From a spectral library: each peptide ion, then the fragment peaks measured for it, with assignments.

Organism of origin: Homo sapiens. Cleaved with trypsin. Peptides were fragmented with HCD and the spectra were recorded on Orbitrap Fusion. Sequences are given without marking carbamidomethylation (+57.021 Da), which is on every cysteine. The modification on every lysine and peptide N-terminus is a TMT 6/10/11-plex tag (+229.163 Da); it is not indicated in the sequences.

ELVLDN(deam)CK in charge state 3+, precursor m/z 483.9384
• [120.081, 7]
• [120.711, 2]
• [133.043, 13] (immonium C(cam))
• [133.061, 8]
• [136.076, 6]
• [143.118, 2]
• [157.126, 5]
• [159.077, 2]
• [173.150, 3]
• [175.119, 3]
• [183.113, 4]
• [185.056, 7]
• [185.165, 2] (int. LV-CO)
• [201.122, 2] (int. LD-CO)
• [203.066, 5] (int. DN(deam)-CO)
• [213.159, 2] (int. LV)
• [226.270, 9]
• [229.118, 8] (int. LD)
• [230.170, 37] (whole tag)
• [231.061, 5] (int. DN(deam))
• [248.180, 4]
• [260.144, 3] (y(2)-NH3(2+))
• [268.656, 8] (y(2)(2+))
• [276.062, 2] (int. N(deam)C)
• [313.245, 2]
• [330.272, 3]
• [331.217, 7] (a(1))
• [343.161, 2]
• [344.144, 2] (int. LDN(deam))
• [358.211, 3]
• [359.212, 47] (b(1))
• [375.273, 2]
• [376.275, 69] (y(1))
• [444.300, 16] (a(2))
• [471.299, 5]
• [472.296, 100] (b(2))
• [491.283, 2]
• [519.276, 4] (y(2)-NH3)
• [535.307, 2]
• [536.205, 2]
• [536.306, 45] (y(2))
• [543.369, 16] (a(3))
• [570.370, 6]
• [571.364, 94] (b(3))
• [607.349, 2]
• [633.321, 3] (y(3)-H2O)
• [651.333, 24] (y(3))
• [684.453, 9] (b(4))
• [685.446, 3]
• [748.347, 6] (y(4)-H2O)
• [766.358, 19] (y(4))
• [799.481, 9] (b(5))
• [914.504, 3] (b(6))
Confidence in the match: high

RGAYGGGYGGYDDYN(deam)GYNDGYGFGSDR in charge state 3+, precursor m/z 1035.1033
• [136.075, 100] (immonium Y)
• [175.118, 30] (y(1))
• [193.097, 11] (int. YG-CO)
• [221.091, 6] (int. YG)
• [226.257, 6]
• [226.288, 4]
• [230.170, 5] (whole tag)
• [233.092, 4]
• [251.102, 4] (int. YD-CO)
• [273.119, 4] (y(2)-NH3)
• [278.114, 6] (int. YN)
• [279.098, 4] (int. YD)
• [336.118, 5] (int. GYD)
• [344.245, 5]
• [386.270, 6] (b(1))
• [393.141, 5] (int. YND)
• [394.123, 5] (int. YDD)
• [417.173, 5] (y(4)-NH3)
• [424.731, 6] (b(7)(2+))
• [434.200, 12] (y(4))
• [492.265, 13]
• [497.304, 4] (b(3)-NH3)
• [506.266, 6] (b(8)(2+))
• [534.774, 13] (b(9)(2+))
• [549.287, 4]
• [563.284, 16] (b(10)(2+))
• [581.263, 7] (y(5))
• [621.258, 5] (y(6)-NH3)
• [630.815, 11]
• [638.287, 20] (y(6))
• [660.365, 4] (b(4)-NH3)
• [702.329, 32] (b(12)(2+))
• [723.850, 5]
• [750.838, 4] (b(13)-H2O(2+))
• [759.842, 59] (b(13)(2+))
• [801.343, 5] (y(7))
• [831.426, 9] (b(7)-NH3)
• [841.357, 6]
• [848.454, 8] (b(7))
• [858.372, 56] (y(8))
• [898.888, 15] (b(15)(2+))
• [927.399, 4] (b(16)(2+))
• [966.503, 5]
• [973.401, 11] (y(9))
• [983.530, 12]
• [994.495, 5] (b(8)-NH3)
• [1011.514, 5] (b(8))
• [1051.515, 4] (b(9)-NH3)
• [1068.533, 5] (b(9))
• [1070.413, 4] (y(10)-NH3)
• [1087.434, 13] (y(10))
• [1097.568, 5] (a(10))
• [1108.523, 5] (b(10)-NH3)
• [1125.560, 12] (b(10))
• [1250.501, 5] (y(11))
• [1260.630, 7]
• [1290.496, 6] (y(12)-NH3)
• [1307.521, 29] (y(12))
• [1403.647, 6] (b(12))
• [1404.604, 4]
• [1405.555, 5]
• [1422.557, 14] (y(13))
• [1518.674, 18] (b(13))
• [1585.601, 8] (y(14))
Confidence in the match: high

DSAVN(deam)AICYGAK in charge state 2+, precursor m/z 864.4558
• [133.043, 4] (immonium C(cam))
• [136.075, 5] (immonium Y)
• [175.119, 5]
• [175.156, 6]
• [176.160, 6]
• [188.159, 8]
• [226.270, 10]
• [230.170, 74] (whole tag)
• [248.180, 7]
• [273.211, 8]
• [345.197, 34] (b(1))
• [376.275, 35] (y(1))
• [404.234, 12] (a(2))
• [431.241, 3]
• [432.230, 27] (b(2))
• [447.313, 12] (y(2))
• [475.271, 20] (a(3))
• [485.257, 4] (b(3)-H2O)
• [503.265, 58] (b(3))
• [504.340, 30]
• [505.336, 4]
• [574.339, 16] (a(4))
• [586.293, 3]
• [602.334, 36] (b(4))
• [619.360, 5]
• [620.344, 12]
• [629.377, 3]
• [645.380, 3]
• [667.397, 21] (y(4))
• [699.350, 3] (b(5)-H2O)
• [716.366, 3]
• [717.361, 100] (b(5))
• [760.404, 4] (a(6))
• [782.392, 3]
• [788.399, 27] (b(6))
• [827.429, 32] (y(5))
• [854.420, 3]
• [855.456, 6] (p-H2O(2+))
• [856.441, 3]
• [873.485, 3] (a(7))
• [901.482, 12] (b(7))
• [940.512, 15] (y(6))
• [969.450, 5]
• [970.485, 4]
• [1011.550, 61] (y(7))
• [1033.515, 4] (a(8))
• [1061.511, 8] (b(8))
• [1109.549, 4] (y(8)-NH3)
• [1126.574, 38] (y(8))
• [1196.569, 3]
• [1197.591, 3]
• [1224.580, 4] (b(9))
• [1225.636, 9] (y(9))
• [1226.622, 3]
• [1281.596, 4] (b(10))
• [1296.683, 4] (y(10))
• [1324.627, 3]
• [1352.635, 4] (b(11))
• [1383.715, 7] (y(11))
• [1498.725, 5]
• [1552.754, 4]
• [1554.762, 3]
• [1569.790, 10]
• [1570.774, 21]
Confidence in the match: high

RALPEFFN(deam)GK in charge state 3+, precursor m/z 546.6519
• [120.080, 100] (immonium F)
• [120.090, 7]
• [136.076, 7]
• [175.119, 11]
• [191.118, 7]
• [215.160, 5]
• [219.112, 13]
• [226.281, 18]
• [227.102, 12] (int. PE)
• [229.159, 5] (b(2)(2+))
• [230.169, 49] (whole tag)
• [243.133, 5]
• [248.181, 16]
• [267.150, 5]
• [285.697, 6] (b(3)(2+))
• [314.173, 5]
• [374.259, 7]
• [376.274, 49] (y(1))
• [384.748, 22]
• [386.269, 5] (b(1))
• [398.746, 37] (b(5)(2+))
• [416.262, 10] (y(2)-NH3)
• [425.163, 5]
• [433.296, 73] (y(2))
• [440.282, 8] (b(2)-NH3)
• [447.310, 21]
• [458.279, 15]
• [472.282, 11] (b(6)(2+))
• [487.342, 5]
• [489.362, 20]
• [501.284, 6]
• [503.284, 7]
• [508.792, 5]
• [531.283, 9]
• [548.322, 38] (y(3))
• [553.367, 16] (b(3)-NH3)
• [554.823, 5]
• [560.396, 10]
• [602.339, 5]
• [603.330, 14] (b(8)(2+))
• [618.364, 7]
• [619.357, 5]
• [620.399, 14]
• [628.349, 10]
• [630.387, 5]
• [631.424, 10]
• [646.359, 24]
• [680.860, 9]
• [695.385, 18] (y(4))
• [731.433, 10]
• [737.406, 4]
• [740.425, 6]
• [740.910, 8]
• [741.415, 9]
• [749.442, 12]
• [759.429, 13]
• [760.461, 11]
• [779.462, 10] (b(5)-NH3)
• [796.488, 24] (b(5))
• [842.466, 5] (y(5))
• [915.558, 6] (a(6))
• [926.529, 4] (b(6)-NH3)
• [943.553, 6] (b(6))
• [1062.630, 5]
Confidence in the match: high